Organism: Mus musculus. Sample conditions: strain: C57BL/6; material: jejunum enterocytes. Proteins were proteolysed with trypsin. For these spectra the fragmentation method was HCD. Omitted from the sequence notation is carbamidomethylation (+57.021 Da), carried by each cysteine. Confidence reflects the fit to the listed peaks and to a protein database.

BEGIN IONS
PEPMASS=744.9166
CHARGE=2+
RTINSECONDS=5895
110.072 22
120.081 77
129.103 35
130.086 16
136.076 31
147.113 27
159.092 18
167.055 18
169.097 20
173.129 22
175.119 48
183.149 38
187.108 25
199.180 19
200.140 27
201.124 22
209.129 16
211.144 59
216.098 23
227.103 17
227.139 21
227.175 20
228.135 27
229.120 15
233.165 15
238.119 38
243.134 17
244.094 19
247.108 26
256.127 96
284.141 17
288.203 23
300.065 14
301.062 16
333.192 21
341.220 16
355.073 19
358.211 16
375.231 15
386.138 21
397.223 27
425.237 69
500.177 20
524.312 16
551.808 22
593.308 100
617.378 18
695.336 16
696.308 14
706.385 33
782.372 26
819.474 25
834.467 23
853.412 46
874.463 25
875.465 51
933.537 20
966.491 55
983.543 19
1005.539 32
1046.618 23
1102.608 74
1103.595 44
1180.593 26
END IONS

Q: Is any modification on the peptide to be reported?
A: No reportable modification.

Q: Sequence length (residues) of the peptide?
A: Peptide length = 12 residues.

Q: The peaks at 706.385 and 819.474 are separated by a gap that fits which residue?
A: They sit 113.089 apart, and that matches leucine or isoleucine (L/I) (residue mass 113.084).

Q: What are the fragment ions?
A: y1 = 147.113, y2 = 333.192, y4 = 593.308, y5 = 706.385, y6 = 819.474, y8 = 1102.608, y8^2 = 551.808, b2 = 187.108, y1-18 = 129.103, y1-17 = 130.086, b2-18 = 169.097, b3-18 = 256.127, internal-LPW = 397.223, imm Y = 136.076, imm W = 159.092

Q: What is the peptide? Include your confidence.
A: VSSLPWLLPYWK (secure)

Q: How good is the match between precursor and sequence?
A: Taking 744.9161 as the calculated m/z, the error equals +0.7 ppm.